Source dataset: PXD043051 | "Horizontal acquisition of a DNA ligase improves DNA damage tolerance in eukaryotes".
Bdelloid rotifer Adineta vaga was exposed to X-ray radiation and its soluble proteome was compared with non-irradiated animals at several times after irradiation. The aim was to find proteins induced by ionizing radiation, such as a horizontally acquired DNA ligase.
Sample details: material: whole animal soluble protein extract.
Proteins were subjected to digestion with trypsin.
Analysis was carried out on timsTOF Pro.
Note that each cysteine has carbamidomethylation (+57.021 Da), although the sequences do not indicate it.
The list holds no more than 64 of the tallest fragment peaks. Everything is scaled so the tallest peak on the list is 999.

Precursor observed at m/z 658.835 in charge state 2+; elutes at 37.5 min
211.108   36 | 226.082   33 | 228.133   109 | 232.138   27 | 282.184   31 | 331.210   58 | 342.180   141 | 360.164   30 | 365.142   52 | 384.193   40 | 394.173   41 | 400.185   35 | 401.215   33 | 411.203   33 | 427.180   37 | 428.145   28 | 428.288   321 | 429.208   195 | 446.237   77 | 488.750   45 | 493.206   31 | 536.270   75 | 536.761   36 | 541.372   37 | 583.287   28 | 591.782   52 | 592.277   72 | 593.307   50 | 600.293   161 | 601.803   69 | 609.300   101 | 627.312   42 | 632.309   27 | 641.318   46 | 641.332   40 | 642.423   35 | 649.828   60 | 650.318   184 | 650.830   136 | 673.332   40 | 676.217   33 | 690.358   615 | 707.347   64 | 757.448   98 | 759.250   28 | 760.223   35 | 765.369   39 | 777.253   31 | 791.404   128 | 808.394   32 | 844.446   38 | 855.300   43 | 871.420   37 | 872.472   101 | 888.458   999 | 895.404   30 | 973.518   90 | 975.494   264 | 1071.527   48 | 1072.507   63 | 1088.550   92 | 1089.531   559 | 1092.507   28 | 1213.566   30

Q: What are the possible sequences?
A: VQNSPTPFDVGR 99%

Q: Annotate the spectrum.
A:
232.138,y2
331.210,y3
446.237,y4
593.307,y5
690.358,y6
791.404,y7
888.458,y8
975.494,y9
1089.531,y10
609.300,y11++
228.133,b2
342.180,b3
429.208,b4
627.312,b6
871.420,b8
673.332,y6-NH3
1071.527,y10-H2O
1072.507,y10-NH3
536.270,y10-H2O++
536.761,y10-NH3++
600.293,y11-H2O++
211.108,b2-NH3
411.203,b4-H2O
707.347,b7-NH3
401.215,a4
649.828,prec-H2O++
650.318,prec-NH3++
400.185,int(NSPT)
Probable second peptide in the scan: NDDTDDTIPLAK/2 at m/z 659.31, with y4 428.288, y5 541.372, y6 642.423, y7 757.448, b7 777.253, y8 872.472, y9 973.518, y10 1088.550